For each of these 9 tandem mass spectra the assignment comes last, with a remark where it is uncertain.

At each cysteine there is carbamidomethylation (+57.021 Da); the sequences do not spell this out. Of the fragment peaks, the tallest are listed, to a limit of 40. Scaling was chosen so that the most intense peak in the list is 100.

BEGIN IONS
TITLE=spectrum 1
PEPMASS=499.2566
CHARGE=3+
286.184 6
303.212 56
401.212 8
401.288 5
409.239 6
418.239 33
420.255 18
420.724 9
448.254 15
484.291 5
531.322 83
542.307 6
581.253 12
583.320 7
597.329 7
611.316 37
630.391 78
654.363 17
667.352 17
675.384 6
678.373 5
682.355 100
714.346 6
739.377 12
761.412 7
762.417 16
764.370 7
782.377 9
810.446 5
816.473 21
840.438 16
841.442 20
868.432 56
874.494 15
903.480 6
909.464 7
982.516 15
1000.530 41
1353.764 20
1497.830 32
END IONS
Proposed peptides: no confident match
Neutral mass: 1494.748 Da

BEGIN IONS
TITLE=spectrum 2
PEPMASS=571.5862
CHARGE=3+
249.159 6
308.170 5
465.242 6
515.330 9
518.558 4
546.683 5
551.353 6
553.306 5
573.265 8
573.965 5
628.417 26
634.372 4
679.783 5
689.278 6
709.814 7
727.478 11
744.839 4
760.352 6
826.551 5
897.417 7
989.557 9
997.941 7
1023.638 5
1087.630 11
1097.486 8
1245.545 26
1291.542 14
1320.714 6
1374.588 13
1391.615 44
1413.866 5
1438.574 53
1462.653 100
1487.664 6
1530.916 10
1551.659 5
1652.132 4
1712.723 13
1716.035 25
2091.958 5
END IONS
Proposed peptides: no peptide assigned
Neutral mass: 1711.737 Da

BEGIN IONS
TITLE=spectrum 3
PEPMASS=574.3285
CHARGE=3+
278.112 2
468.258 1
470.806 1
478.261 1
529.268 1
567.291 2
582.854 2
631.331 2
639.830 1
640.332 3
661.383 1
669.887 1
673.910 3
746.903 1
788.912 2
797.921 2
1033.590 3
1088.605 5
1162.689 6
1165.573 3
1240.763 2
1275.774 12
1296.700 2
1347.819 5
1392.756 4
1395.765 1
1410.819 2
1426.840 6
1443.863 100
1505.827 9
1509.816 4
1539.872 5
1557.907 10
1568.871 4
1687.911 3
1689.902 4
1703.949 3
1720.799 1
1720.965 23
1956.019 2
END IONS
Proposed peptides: unidentified
Neutral mass: 1719.964 Da

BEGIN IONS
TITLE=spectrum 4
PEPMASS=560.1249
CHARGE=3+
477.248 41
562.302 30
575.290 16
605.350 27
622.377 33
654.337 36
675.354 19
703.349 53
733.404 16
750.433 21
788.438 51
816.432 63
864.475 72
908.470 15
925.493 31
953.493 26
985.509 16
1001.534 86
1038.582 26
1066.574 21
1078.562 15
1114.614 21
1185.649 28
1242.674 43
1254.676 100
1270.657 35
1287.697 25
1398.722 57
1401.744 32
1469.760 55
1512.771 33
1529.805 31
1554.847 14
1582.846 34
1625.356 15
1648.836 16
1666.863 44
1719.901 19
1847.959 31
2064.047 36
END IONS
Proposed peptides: unknown
Neutral mass: 1677.353 Da

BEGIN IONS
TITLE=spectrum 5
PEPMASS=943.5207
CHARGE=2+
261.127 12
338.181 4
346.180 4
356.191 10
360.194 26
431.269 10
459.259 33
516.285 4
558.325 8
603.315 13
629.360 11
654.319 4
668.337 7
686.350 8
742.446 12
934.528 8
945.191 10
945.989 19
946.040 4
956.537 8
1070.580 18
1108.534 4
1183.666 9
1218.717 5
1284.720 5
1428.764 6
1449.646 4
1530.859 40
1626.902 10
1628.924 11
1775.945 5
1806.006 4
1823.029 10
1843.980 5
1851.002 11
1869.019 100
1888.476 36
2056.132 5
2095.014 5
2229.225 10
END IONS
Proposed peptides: no peptide assigned
Neutral mass: 1885.027 Da

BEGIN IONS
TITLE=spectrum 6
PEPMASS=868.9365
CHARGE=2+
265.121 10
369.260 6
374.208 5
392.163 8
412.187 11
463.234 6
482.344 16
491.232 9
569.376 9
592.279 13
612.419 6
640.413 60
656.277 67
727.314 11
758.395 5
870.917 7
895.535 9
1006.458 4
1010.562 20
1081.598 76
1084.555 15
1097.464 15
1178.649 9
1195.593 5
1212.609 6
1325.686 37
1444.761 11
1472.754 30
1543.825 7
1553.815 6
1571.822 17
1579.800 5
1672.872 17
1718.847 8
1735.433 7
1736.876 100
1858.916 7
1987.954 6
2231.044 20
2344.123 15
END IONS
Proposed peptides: no peptide assigned
Neutral mass: 1735.858 Da

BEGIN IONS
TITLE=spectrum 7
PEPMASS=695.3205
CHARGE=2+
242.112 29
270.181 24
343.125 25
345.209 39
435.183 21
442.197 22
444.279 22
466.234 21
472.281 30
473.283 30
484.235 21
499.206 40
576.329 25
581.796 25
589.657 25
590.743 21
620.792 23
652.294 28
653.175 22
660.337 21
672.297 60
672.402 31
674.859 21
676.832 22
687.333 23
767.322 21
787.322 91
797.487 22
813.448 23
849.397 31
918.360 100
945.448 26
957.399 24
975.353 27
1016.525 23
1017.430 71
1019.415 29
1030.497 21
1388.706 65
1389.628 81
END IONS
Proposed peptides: none found
Neutral mass: 1388.626 Da

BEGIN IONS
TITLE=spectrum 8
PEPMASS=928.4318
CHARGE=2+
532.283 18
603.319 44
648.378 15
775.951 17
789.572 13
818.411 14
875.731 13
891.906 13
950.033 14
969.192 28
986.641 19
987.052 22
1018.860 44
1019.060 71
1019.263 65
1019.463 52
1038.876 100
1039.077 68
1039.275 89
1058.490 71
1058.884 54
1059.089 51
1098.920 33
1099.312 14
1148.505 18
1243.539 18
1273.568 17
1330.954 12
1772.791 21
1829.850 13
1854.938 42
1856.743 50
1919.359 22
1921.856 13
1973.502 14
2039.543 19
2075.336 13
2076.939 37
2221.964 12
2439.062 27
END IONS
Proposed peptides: not identified
Neutral mass: 1854.849 Da

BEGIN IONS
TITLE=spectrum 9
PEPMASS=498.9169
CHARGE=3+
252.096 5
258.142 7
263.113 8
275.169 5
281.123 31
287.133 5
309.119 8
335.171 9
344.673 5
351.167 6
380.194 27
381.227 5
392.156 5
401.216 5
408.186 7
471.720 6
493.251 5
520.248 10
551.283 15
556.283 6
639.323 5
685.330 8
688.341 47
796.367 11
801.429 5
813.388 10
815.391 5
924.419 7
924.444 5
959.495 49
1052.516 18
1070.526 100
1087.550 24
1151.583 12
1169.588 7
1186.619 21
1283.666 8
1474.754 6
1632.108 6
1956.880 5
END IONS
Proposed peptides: no confident match
Neutral mass: 1493.729 Da

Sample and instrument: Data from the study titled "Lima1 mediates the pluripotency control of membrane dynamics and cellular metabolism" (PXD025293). The sample material stems from Mus musculus. The protein sample was treated with trypsin for digestion. For these measurements the instrument was timsTOF Pro. These are deconvoluted peaks, so an ion of higher charge, the precursor included, can appear at its 1+ m/z.